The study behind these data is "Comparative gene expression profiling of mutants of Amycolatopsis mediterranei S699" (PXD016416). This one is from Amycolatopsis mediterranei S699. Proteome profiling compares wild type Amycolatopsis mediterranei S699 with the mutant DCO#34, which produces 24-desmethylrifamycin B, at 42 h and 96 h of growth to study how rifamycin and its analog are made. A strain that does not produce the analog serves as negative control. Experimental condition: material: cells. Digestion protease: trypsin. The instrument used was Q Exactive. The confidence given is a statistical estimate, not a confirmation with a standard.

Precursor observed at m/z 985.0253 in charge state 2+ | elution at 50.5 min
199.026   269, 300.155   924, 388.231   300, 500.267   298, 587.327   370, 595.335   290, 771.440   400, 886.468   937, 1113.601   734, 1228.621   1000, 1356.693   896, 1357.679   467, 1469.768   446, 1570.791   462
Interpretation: LADVTLQDQVDALQAAAAR [99%]
Formula: C83H141N25O30; Monoisotopic mass: 1968.0276 Da; Precursor error: +4.3 ppm; Intensity explained: 91%; Bonds covered: 10 of 18; Source protein: Dipeptidyl-peptidase 4 (RAM_13660, A0A9R0U859); Species: Amycolatopsis mediterranei; Neutral mass: 1968.036 Da; Stretches of unproven order: L1-D3, Q9-V10, A12-L13, Q14-A15, A16-R19
Peak annotations:
* 300.155 = b3
* 388.231 = y4
* 500.267 = b5
* 587.327 = y6
* 595.335 = b6-H2O
* 771.440 = y8
* 886.468 = y9
* 1113.601 = y11
* 1228.621 = y12
* 1356.693 = y13
* 1469.768 = y14
* 1570.791 = y15